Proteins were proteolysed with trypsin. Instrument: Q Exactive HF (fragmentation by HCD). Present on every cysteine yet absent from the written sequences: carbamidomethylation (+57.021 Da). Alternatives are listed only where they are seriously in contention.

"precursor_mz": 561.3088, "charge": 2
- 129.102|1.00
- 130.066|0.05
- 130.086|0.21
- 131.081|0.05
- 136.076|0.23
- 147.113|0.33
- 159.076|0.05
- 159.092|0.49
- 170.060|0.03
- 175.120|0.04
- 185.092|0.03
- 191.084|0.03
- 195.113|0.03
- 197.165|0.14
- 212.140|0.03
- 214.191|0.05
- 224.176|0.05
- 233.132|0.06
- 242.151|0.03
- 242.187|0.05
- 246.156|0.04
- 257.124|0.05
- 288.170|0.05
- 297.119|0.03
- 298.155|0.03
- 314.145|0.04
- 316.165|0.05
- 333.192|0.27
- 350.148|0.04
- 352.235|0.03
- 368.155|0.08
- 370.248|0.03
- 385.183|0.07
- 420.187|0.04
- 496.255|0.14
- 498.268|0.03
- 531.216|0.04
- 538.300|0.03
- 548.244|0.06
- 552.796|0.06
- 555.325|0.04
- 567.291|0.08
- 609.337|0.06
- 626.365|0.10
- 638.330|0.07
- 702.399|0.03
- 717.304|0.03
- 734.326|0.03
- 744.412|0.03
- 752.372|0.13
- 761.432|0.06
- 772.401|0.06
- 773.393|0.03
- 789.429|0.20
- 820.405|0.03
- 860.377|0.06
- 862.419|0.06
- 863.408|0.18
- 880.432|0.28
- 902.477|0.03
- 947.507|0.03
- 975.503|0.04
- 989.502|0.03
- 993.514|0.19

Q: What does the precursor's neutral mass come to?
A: It comes to 1120.603 Da, via (m/z − 1.00728) × 2.

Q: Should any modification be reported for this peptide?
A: No.

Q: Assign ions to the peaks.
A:
129.102 y1-H2O+
159.092 immonium W
147.113 y1+
880.432 y7+
333.192 y2+
136.076 immonium Y
130.086 y1-NH3+
789.429 b7+
993.514 y8+
863.408 y7-NH3+
496.255 y3+
752.372 y6+
626.365 b6+
567.291 y4+
385.183 internal QNAA
638.330 y5+
552.796 p-NH3++
609.337 b6-NH3+
761.432 a7+
772.401 b7-NH3+
257.124 internal NAA
316.165 y2-NH3+
242.187 b2+
214.191 a2+
224.176 b2-H2O+
314.145 internal QNA
420.187 internal NAAY
350.148 internal YW
975.503 b8+
555.325 b5+
947.507 a8+
352.235 b3-H2O+
538.300 b5-NH3+
370.248 b3+
242.151 internal IQ

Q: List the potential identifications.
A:
1. KIQNAAYWK | 0.99